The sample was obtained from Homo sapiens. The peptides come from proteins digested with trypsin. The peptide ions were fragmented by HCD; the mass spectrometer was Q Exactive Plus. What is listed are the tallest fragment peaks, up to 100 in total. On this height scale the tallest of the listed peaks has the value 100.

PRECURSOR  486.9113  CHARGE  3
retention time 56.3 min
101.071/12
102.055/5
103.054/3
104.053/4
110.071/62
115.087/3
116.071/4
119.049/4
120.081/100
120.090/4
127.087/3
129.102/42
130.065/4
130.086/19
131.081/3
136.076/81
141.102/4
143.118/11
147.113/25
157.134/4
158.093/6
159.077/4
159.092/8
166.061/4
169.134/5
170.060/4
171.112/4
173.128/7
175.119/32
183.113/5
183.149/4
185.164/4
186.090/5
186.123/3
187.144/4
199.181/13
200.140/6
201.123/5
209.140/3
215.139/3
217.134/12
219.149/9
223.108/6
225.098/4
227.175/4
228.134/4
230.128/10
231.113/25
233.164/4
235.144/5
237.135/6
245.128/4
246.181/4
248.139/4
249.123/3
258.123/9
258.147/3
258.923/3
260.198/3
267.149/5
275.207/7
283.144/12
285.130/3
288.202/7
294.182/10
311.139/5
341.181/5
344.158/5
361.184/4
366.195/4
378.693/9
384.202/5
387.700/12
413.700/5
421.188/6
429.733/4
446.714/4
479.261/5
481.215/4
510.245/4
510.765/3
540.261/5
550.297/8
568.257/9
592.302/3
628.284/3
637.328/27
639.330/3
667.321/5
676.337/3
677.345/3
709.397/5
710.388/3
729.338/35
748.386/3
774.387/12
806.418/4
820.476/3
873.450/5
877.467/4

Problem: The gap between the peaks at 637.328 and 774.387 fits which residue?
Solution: Measured gap 137.059 versus residue mass 137.059: a match to histidine (H).

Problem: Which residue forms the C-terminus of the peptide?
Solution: It is lysine (K).

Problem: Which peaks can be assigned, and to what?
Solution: 101.071 a1+, 110.071 imm(H), 120.081 imm(F), 129.102 y1-H2O+, 130.086 y1-NH3+, 131.081 internal SA-CO, 136.076 imm(Y), 147.113 y1+, 159.077 internal SA, 209.140 internal VH-CO, 225.098 internal HS, 237.135 internal VH, 248.139 a2+, 258.123 b2-H2O+, 283.144 internal FY-CO, 294.182 y2+, 311.139 internal FY, 344.158 internal SAGQ, 378.693 y7-H2O++, 384.202 internal FVH, 387.700 y7++, 421.188 b3-H2O+, 479.261 y4+, 510.245 b9-H2O++, 510.765 y9++, 550.297 y5+, 568.257 b4-H2O+, 592.302 y10++, 637.328 y6+, 667.321 b5-H2O+, 774.387 y7+, 873.450 y8+

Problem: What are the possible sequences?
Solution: QFYFVHSAGQFK (99%)

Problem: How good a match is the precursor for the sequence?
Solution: Calculated m/z: 486.9103; error: +2.0 ppm.

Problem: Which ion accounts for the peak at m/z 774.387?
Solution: At m/z 774.387: y7+, corresponding to the last 7 residues (HSAGQFK), charge 1+.

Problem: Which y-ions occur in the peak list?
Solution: y1, y2, y4, y5, y6, y7, y8, y9 and y10.